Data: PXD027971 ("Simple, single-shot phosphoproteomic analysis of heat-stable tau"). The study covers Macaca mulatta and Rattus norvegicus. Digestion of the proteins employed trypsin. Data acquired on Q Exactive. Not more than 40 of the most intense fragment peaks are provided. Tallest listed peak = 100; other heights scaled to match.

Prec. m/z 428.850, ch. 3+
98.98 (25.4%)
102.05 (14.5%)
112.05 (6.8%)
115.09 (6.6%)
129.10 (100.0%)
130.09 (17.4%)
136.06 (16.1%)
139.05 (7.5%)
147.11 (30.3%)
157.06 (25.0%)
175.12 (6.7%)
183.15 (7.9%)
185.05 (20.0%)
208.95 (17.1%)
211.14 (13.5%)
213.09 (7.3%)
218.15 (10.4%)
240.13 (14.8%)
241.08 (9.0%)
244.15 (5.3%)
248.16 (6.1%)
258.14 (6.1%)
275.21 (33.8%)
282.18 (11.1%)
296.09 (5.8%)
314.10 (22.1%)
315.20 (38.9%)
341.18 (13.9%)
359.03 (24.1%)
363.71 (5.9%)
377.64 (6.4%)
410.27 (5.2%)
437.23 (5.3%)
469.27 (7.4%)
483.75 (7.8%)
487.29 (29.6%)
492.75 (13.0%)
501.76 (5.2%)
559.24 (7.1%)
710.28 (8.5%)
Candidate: S(ph)DEEEKPDKK (confidence 99%)
Molecular formula: C49H82N13O25P | Calculated mass: 1283.5282 Da | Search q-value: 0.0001 | From protein: Transcription elongation factor A like 3 (Tceal6, M0RBL8) | Position in protein: 30-39 | Species: Rattus norvegicus | Observed mass: 1283.528 Da
Fragment matches:
98.98 (25.4%) ?
102.05 (14.5%) imm. E
112.05 (6.8%) ?
115.09 (6.6%) ?
129.10 (100.0%) y1-H2O
130.09 (17.4%) y1-NH3
136.06 (16.1%) ?
139.05 (7.5%) ?
147.11 (30.3%) y1
157.06 (25.0%) ?
175.12 (6.7%) ?
183.15 (7.9%) ?
185.05 (20.0%) b2-H3PO4
208.95 (17.1%) ?
211.14 (13.5%) ?
213.09 (7.3%) ?
218.15 (10.4%) ?
240.13 (14.8%) ?
241.08 (9.0%) ?
244.15 (5.3%) y4^2
248.16 (6.1%) ?
258.14 (6.1%) ?
275.21 (33.8%) y2
282.18 (11.1%) ?
296.09 (5.8%) ?
314.10 (22.1%) b3-H3PO4
315.20 (38.9%) ?
341.18 (13.9%) int KPD
359.03 (24.1%) ?
363.71 (5.9%) y6-H2O^2
377.64 (6.4%) ?
410.27 (5.2%) ?
437.23 (5.3%) y7^2
469.27 (7.4%) y4-H2O
483.75 (7.8%) ?
487.29 (29.6%) y4
492.75 (13.0%) y8-H2O^2
501.76 (5.2%) y8^2
559.24 (7.1%) ?
710.28 (8.5%) ?